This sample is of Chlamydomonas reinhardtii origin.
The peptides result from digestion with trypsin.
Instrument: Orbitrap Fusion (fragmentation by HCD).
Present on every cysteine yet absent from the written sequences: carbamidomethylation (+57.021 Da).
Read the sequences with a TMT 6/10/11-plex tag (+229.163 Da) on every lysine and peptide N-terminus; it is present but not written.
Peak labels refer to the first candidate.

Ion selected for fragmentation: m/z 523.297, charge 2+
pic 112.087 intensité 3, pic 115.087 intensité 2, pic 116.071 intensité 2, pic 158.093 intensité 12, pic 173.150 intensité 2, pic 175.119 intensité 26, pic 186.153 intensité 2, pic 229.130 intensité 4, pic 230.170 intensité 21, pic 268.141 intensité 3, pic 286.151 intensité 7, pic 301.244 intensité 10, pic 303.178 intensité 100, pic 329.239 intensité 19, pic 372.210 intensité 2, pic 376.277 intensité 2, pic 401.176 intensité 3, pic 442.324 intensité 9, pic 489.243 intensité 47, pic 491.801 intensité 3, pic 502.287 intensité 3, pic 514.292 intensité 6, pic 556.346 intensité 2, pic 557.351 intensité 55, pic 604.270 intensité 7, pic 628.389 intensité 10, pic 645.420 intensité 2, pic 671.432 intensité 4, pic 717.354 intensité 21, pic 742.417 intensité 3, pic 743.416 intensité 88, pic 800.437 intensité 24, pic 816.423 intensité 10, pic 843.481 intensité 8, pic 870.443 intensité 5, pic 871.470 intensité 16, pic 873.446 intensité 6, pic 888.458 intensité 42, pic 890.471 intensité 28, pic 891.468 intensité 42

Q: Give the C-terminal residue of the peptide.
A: R, arginine.

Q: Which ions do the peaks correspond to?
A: 112.087 = imm. R-NH3 | 158.093 = y1-NH3 | 175.119 = y1 | 229.130 = y2-NH3 | 230.170 = cleaved tag | 286.151 = y3-NH3 | 301.244 = a1 | 303.178 = y3 | 329.239 = b1 | 401.176 = y4-NH3 | 442.324 = b2 | 489.243 = y5 | 514.292 = precursor-H2O 2+ | 557.351 = b3 | 604.270 = y6 | 628.389 = b4 | 717.354 = y7 | 743.416 = b5 | 800.437 = b6 | 843.481 = a7 | 871.470 = b7

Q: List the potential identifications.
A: VLDADGAR
Chance of being right: 99%
Alternatives: nothing close

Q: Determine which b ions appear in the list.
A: b1, b2, b3, b4, b5, b6 and b7.

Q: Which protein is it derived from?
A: Pyrrolo-quinoline quinone repeat domain-containing protein (CHLRE_16g690950v5, A0A2K3CSM3), residues 161 to 168.